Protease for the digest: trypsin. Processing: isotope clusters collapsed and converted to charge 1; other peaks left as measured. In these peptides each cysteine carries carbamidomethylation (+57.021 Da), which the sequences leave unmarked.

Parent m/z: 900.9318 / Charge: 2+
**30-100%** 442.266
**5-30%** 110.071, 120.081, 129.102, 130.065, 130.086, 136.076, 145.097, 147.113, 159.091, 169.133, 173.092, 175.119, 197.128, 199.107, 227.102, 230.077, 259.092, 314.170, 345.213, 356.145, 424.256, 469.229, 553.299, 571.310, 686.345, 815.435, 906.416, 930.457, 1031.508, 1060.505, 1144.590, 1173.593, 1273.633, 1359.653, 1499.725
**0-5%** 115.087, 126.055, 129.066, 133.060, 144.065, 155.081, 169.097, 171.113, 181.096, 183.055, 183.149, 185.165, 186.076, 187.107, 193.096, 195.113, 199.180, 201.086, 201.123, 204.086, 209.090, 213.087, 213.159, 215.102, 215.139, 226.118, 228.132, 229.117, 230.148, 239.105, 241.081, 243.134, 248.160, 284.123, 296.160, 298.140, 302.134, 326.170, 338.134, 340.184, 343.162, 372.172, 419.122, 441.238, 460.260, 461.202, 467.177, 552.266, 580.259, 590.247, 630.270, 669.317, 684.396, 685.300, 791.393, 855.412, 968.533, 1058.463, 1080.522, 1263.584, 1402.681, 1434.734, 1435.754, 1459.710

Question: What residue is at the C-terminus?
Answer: Lysine [K].

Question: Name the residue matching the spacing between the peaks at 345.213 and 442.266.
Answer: A gap of 97.053 fits proline (P), residue mass 97.053.

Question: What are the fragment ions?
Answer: 129.102 = y1-H2O, 130.086 = y1-NH3, 145.097 = a2, 147.113 = y1, 155.081 = b2-H2O, 171.113 = internal PT-CO, 173.092 = b2, 181.096 = internal PT-H2O, 195.113 = internal PP, 197.128 = internal IT-H2O, 199.107 = internal PT, 201.086 = internal AE, 209.090 = internal EP-H2O, 215.139 = internal IT, 227.102 = internal EP, 230.148 = y2-H2O, 241.081 = internal EE-H2O, 243.134 = internal EI, 248.160 = y2, 259.092 = internal EE, 284.123 = b3-H2O, 296.160 = internal PPT, 298.140 = internal AEP, 302.134 = b3, 338.134 = internal EPE-H2O, 340.184 = internal LEP, 345.213 = y3, 356.145 = internal EPE, 424.256 = y4-H2O, 442.266 = y4, 469.229 = internal PEEI, 553.299 = y5-H2O, 571.310 = y5, 684.396 = y6, 685.300 = internal PEEITD, 815.435 = y7, 930.457 = y8, 1031.508 = y9, 1144.590 = y10, 1273.633 = y11, 1402.681 = y12, 1499.725 = y13

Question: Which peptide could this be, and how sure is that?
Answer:
1. TAEPEEITDMLEPPTK - 99%